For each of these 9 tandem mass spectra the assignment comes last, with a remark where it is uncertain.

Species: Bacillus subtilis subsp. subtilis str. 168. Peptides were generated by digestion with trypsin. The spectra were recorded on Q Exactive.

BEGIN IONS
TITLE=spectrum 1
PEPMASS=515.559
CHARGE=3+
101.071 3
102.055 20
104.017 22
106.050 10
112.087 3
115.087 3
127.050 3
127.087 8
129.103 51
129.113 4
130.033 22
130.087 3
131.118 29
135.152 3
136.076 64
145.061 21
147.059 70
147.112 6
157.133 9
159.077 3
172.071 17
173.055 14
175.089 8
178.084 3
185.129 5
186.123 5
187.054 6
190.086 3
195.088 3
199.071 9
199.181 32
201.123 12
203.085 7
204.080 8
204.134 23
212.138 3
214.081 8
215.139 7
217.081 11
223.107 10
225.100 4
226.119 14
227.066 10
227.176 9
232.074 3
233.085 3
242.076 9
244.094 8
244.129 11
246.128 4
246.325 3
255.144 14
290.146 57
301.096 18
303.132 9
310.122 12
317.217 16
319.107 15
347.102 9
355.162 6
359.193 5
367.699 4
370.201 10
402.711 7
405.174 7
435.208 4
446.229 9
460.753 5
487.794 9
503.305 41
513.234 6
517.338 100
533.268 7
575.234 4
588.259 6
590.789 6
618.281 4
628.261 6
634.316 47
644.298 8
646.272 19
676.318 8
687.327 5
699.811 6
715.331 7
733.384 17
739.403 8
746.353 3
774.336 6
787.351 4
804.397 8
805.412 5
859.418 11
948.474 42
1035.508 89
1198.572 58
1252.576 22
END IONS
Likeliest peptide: N[+0.9840]GC[+71.0371]YSGSAVTKDDR
Confidence: highly likely
From protein: Sucrose-6-phosphate hydrolase (sacA, P07819); Taxon: Bacillus subtilis
Interpreted peaks: 112.087 (immonium R-17), 129.113 (immonium R), 136.076 (immonium Y), 145.061 (a2), 173.055 (b2), 290.146 (y2), 303.132 (int SGSA), 319.107 (a3), 347.102 (b3), 359.193 (int SAVT), 402.711 (y7^2), 405.174 (y3), 446.229 (y8^2), 533.268 (y4), 590.789 (y11-18^2), 628.261 (b12^2), 634.316 (y5), 733.384 (y6), 948.474 (y9), 1035.508 (y10), 1198.572 (y11)

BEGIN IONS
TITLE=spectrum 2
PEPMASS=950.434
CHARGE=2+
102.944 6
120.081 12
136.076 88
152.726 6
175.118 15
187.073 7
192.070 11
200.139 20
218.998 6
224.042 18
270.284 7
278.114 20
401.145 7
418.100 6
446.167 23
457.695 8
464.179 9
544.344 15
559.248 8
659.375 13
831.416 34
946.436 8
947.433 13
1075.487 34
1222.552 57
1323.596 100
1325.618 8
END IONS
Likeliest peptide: EGYNITFEDGDDE(me)ILR
Confidence: highly likely
PTMs: methylation on E13; Explained intensity: 79%; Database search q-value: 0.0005; From protein: Aryl-phospho-beta-D-glucosidase BglA (bglA, P42973); Taxon: Bacillus subtilis; Order not shown by the fragments: E1-G2, Y3-N4, G10-D11, E13-L15
Interpreted peaks: 120.081 (immonium F), 136.076 (immonium Y), 175.118 (y1), 187.073 (b2), 278.114 (int YN), 446.167 (b4-18), 464.179 (b4), 544.344 (y4), 559.248 (b5-18), 659.375 (y5), 831.416 (y7), 946.436 (y8), 1075.487 (y9), 1222.552 (y10), 1323.596 (y11)

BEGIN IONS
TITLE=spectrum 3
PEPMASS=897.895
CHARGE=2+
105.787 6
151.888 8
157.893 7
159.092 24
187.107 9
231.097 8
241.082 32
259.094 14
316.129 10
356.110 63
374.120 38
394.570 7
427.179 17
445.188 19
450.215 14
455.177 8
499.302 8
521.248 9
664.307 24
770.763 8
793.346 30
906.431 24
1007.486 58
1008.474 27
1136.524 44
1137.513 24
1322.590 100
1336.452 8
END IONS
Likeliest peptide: EEDVWETLEE(me)AGMSR
Confidence: highly likely
PTMs: methylation on E10; Explained intensity: 77%; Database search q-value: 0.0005; From protein: DNA-directed RNA polymerase subunit beta (rpoB, P37870); Taxon: Bacillus subtilis; Order not shown by the fragments: G12-R15
Interpreted peaks: 159.092 (immonium W), 231.097 (a2), 241.082 (b2-18), 259.094 (b2), 316.129 (int WE), 356.110 (b3-18), 374.120 (b3), 450.215 (y4), 455.177 (b4-18), 521.248 (y5), 664.307 (y6), 793.346 (y7), 906.431 (y8), 1007.486 (y9), 1136.524 (y10), 1322.590 (y11)

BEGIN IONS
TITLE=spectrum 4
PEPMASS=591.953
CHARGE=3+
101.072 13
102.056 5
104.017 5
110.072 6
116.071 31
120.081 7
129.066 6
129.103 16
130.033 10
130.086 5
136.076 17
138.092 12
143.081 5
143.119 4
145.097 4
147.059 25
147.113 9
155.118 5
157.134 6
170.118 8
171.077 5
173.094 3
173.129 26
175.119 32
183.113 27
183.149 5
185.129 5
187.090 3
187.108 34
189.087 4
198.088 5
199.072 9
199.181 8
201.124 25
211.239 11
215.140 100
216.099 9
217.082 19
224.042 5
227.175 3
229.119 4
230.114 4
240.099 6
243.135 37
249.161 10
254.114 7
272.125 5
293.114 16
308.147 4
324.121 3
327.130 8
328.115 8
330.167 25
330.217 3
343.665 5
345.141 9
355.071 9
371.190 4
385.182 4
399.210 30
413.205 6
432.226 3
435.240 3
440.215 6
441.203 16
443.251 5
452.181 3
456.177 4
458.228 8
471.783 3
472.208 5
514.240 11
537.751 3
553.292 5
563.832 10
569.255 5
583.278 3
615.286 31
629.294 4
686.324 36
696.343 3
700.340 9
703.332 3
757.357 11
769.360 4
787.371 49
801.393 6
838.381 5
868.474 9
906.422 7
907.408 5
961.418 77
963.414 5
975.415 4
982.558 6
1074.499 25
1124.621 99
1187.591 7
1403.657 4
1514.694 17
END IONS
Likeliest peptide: VE[+14.0157]QSELLC[+71.0371]TATDSHR
Confidence: about even
Interpreted peaks: 101.072 (immonium Q), 102.056 (immonium E), 110.072 (immonium H), 145.097 (int TA-28), 173.094 (int TA), 175.119 (y1), 189.087 (int SE-28), 198.088 (int QS-18), 199.072 (int SE-18), 199.181 (int LL-28), 215.140 (a2), 216.099 (int QS), 217.082 (int SE), 227.175 (int LL), 243.135 (b2), 254.114 (int E[+14.0157]Q-18), 272.125 (int E[+14.0157]Q), 308.147 (y5^2), 327.130 (int QSE-18), 330.167 (int SEL), 343.665 (y6^2), 345.141 (int QSE), 371.190 (b3), 385.182 (y7-18^2), 399.210 (y3), 440.215 (b4-18), 441.203 (b4-17), 443.251 (int SELL), 458.228 (b4), 472.208 (y8-18^2), 514.240 (y4), 537.751 (y9^2), 569.255 (b5-18), 615.286 (y5), 686.324 (y6), 757.357 (y13-18^2), 769.360 (y7-18), 787.371 (y7), 961.418 (y8), 1074.499 (y9), 1187.591 (y10), 1403.657 (y12), 1514.694 (y13-17)

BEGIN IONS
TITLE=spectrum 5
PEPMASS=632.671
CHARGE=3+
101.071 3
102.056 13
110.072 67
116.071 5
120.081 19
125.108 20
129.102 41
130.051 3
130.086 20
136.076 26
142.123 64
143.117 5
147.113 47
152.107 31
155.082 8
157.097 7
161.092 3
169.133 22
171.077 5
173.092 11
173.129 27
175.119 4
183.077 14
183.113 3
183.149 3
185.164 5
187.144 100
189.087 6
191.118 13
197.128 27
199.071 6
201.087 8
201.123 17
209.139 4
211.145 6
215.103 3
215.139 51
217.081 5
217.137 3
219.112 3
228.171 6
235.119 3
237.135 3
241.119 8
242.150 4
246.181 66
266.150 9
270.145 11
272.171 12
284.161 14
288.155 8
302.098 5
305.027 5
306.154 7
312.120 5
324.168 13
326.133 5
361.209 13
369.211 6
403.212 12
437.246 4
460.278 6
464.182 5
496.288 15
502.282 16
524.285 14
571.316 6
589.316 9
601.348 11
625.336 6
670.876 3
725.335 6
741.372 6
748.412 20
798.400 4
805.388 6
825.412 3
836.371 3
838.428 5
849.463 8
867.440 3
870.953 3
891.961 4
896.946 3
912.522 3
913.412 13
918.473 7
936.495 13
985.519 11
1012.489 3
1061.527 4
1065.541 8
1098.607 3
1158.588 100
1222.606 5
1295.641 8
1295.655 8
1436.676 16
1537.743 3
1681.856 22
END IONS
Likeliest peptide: unassigned

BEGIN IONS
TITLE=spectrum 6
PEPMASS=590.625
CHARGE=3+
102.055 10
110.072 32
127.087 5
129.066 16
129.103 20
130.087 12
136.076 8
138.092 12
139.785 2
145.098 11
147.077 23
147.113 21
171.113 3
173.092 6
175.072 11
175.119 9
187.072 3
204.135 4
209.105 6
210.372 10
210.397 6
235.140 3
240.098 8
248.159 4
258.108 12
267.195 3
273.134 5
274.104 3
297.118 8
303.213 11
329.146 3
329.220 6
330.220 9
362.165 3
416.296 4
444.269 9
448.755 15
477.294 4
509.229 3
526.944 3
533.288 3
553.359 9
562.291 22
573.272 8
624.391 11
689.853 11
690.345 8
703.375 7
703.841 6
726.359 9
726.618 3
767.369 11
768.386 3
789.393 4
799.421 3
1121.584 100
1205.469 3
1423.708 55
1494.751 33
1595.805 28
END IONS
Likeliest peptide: SSTAKDAN[-17.0265]DVC[+71.0371]AHIRK
Confidence: less likely
Interpreted peaks: 110.072 (immonium H), 129.103 (y1-18), 130.087 (y1-17), 145.098 (int TA-28), 147.077 (a2), 147.113 (y1), 173.092 (int TA), 175.072 (b2), 187.072 (int DA), 209.105 (int AH), 258.108 (b3-18), 303.213 (y2), 329.146 (b4-18), 416.296 (y3), 553.359 (y4), 624.391 (y5), 703.841 (y12-17^2), 789.393 (y14-18^2), 1423.708 (y12), 1494.751 (y13), 1595.805 (y14)

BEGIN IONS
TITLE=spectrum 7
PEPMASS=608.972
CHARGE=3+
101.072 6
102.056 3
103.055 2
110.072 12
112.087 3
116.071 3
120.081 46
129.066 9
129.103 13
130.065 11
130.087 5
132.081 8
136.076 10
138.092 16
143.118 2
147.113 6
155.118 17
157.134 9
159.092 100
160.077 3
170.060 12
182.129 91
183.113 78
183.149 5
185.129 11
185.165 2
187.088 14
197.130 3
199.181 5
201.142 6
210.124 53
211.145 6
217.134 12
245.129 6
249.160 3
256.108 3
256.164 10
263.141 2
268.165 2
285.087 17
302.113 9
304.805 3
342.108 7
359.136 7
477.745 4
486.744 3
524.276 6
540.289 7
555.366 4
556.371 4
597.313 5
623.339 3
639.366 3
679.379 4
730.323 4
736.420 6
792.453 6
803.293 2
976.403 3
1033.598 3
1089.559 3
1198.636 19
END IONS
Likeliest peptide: TDGTHSETFIIVSFE(me)K
Confidence: about even
Interpreted peaks: 102.056 (immonium E), 110.072 (immonium H), 120.081 (immonium F), 129.103 (y1-18), 130.087 (y1-17), 147.113 (y1), 524.276 (y4), 623.339 (y5), 736.420 (y6), 976.403 (b9)

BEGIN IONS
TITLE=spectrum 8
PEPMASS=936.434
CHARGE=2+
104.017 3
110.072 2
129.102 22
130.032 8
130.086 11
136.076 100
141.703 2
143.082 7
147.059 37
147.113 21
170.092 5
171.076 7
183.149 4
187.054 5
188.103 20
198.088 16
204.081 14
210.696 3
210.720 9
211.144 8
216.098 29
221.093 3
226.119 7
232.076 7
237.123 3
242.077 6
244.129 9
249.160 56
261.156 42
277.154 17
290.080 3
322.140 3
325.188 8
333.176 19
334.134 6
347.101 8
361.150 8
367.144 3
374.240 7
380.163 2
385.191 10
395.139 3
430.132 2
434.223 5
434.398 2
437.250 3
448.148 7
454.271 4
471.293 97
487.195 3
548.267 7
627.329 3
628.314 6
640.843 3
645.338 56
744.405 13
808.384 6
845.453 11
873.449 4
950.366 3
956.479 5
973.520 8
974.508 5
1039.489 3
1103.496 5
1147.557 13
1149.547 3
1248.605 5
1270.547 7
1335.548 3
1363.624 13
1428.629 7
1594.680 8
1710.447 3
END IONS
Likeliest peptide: LYGC[+71.0371]DTC[+71.0371]QTVC[+71.0371]PLNK picked at isotope +1
Confidence: highly likely
From protein: Epoxyqueuosine reductase (queG, P97030); Taxon: Bacillus subtilis
Interpreted peaks: 129.102 (y1-18), 130.086 (y1-17), 136.076 (immonium Y), 147.113 (y1), 183.149 (int PL-28), 204.081 (int GC[+71.0371]-28), 211.144 (int PL), 221.093 (int YG), 232.076 (int GC[+71.0371]), 244.129 (y2-17), 249.160 (a2), 261.156 (y2), 277.154 (b2), 290.080 (int C[+71.0371]D), 325.188 (int PLN), 347.101 (int GC[+71.0371]D), 374.240 (y3), 385.191 (int C[+71.0371]PL), 395.139 (int YGC[+71.0371]), 448.148 (int GC[+71.0371]DT), 454.271 (y4-17), 471.293 (y4), 628.314 (y5-17), 645.338 (y5), 744.405 (y6), 845.453 (y7), 956.479 (y8-17), 973.520 (y8), 1147.557 (y9), 1248.605 (y10), 1363.624 (y11), 1594.680 (y13)

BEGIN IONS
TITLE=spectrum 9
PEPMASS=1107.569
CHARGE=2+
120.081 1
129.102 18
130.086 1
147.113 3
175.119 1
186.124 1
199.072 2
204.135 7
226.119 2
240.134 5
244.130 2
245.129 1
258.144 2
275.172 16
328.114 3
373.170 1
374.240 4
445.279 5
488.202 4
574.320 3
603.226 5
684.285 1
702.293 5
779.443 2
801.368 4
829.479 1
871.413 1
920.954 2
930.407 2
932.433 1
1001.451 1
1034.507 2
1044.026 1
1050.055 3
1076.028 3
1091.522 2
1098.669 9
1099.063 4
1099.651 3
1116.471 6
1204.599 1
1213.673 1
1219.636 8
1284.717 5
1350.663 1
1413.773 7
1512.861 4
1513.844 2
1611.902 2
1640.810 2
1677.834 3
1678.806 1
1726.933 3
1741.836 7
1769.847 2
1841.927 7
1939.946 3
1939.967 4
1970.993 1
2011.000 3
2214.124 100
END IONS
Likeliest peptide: DKEDDVVEADIRGVVEAVAGK
Confidence: highly likely
PTMs: none; Explained intensity: 80%; Order not shown by the fragments: I11-R12, G13-V15
Interpreted peaks: 129.102 (y1-18), 130.086 (y1-17), 147.113 (y1), 186.124 (y2-18), 204.135 (y2), 226.119 (b2-18), 244.130 (b2), 258.144 (y3-17), 275.172 (y3), 373.170 (b3), 374.240 (y4), 445.279 (y5), 488.202 (b4), 574.320 (y6), 603.226 (b5), 684.285 (b6-18), 702.293 (b6), 801.368 (b7), 829.479 (y9), 920.954 (b17^2), 930.407 (b8), 1001.451 (b9), 1034.507 (b20^2), 1050.055 (y20^2), 1098.669 (y11), 1099.063 (p-17^2), 1116.471 (b10), 1213.673 (y12), 1284.717 (y13), 1413.773 (y14), 1512.861 (y15), 1611.902 (y16), 1640.810 (b15), 1726.933 (y17), 1769.847 (b16), 1939.967 (b18), 1970.993 (y19), 2011.000 (b19), 2214.124 (p)